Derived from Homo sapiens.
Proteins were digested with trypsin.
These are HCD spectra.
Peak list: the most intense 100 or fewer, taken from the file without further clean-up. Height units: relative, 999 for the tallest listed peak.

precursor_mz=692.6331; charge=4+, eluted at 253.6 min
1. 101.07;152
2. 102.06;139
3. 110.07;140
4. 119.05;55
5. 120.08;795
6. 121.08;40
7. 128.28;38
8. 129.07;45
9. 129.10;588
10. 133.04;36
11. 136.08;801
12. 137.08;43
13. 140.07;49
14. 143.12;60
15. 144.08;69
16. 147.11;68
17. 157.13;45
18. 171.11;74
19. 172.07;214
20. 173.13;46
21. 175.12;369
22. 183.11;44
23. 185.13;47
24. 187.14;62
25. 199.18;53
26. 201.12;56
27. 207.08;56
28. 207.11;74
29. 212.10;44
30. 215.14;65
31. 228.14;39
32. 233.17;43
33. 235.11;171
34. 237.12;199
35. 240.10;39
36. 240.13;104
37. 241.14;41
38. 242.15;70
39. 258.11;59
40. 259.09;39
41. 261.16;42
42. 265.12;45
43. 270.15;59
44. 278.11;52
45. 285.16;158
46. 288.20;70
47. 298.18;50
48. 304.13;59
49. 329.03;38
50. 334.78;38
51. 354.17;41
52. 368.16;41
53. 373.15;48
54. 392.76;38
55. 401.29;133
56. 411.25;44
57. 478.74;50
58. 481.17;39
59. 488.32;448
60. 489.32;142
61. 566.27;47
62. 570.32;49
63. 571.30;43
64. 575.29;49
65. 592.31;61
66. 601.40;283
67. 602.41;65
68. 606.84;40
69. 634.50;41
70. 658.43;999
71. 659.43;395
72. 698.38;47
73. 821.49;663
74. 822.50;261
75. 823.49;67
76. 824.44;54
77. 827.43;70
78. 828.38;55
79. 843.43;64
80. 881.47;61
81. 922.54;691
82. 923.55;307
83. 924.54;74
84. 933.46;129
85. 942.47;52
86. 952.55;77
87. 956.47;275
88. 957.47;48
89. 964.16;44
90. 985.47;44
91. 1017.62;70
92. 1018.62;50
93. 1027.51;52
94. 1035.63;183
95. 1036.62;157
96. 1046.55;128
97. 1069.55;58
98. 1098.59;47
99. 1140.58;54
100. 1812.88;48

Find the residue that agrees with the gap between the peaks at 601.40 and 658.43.
The match is glycine (G): gap 57.03, residue mass 57.02.

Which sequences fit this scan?
  LKAEQQEELAASFSSLLTYGLSLIR - high, 98%

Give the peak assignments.
175.12 → y1
288.20 → y2
401.29 → y3
488.32 → y4
601.40 → y5
658.43 → y6
821.49 → y7
411.25 → y7^2
922.54 → y8
1035.63 → y9
698.38 → b6
827.43 → b7
956.47 → b8
478.74 → b8^2
1069.55 → b9
1140.58 → b10
1017.62 → y9-H2O
1046.55 → b19-H2O^2
143.12 → int. GL-CO
157.13 → int. LA-CO
171.11 → int. GL
173.13 → int. SL-CO
183.11 → int. SL-H2O
185.13 → int. LA
187.14 → int. LT-CO
201.12 → int. SL
207.11 → int. SF-CO
215.14 → int. LT
235.11 → int. SF
237.12 → int. TY-CO
240.10 → int. EQ-H2O
258.11 → int. EQ
259.09 → int. EE
265.12 → int. TY
101.07 → Imm-Q
102.06 → Imm-E
120.08 → Imm-F
136.08 → Imm-Y
121.08 → Imm-F iso1
137.08 → Imm-Y iso1
489.32 → y4 iso1
602.41 → y5 iso1
659.43 → y6 iso1
822.50 → y7 iso1
923.55 → y8 iso1
1018.62 → y9-H2O iso1

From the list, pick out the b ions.
b6, b7, b8, b9 and b10.

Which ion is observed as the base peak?
The peak at m/z 658.43 is the ion y6, which here means the last 6 residues (GLSLIR), charge 1+.

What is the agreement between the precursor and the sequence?
The calculated m/z is 692.6274, so the error is +8.3 ppm.